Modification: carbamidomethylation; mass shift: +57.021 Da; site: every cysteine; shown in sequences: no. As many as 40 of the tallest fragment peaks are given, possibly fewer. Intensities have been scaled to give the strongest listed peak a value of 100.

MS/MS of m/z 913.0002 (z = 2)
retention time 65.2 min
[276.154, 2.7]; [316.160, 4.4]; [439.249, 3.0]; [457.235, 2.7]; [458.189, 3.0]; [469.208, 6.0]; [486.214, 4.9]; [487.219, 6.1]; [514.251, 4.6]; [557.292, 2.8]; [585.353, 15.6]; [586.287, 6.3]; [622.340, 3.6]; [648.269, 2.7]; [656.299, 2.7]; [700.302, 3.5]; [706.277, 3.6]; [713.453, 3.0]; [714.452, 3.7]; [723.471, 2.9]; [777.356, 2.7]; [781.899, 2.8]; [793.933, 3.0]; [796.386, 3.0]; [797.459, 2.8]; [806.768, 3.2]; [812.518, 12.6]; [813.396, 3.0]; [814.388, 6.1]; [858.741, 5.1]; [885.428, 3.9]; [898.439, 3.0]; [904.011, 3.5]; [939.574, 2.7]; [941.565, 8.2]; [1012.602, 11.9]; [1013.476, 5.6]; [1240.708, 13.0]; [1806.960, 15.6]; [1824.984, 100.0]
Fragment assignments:
m/z 276.15: y2 +EK
m/z 585.35: y5 +PLV
m/z 713.45: y6 +K
m/z 812.52: y7 +V
m/z 941.57: y8 +E
m/z 1012.60: y9 +A
m/z 1240.71: y11 +DL
m/z 486.21: b4
m/z 700.30: b6 +VD
m/z 813.40: b7 +L
m/z 1013.48: b9 +AE
m/z 1824.98: prec
m/z 458.19: internal QDVD
Candidate: ELQDVDLAEVKPLVEK, very strong
Precursor error: -1.2 ppm
Backbone bonds with an ion: 9 of 15
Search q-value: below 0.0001
Organism: Bos taurus
Neutral mass: 1823.986 Da
Stretches of unproven order: E1-D4, P12-V14, E15-K16

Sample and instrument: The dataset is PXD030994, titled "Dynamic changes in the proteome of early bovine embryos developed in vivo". The sample was taken from Bos taurus. The peptides come from proteins digested with trypsin. Note that the instrument was timsTOF Pro.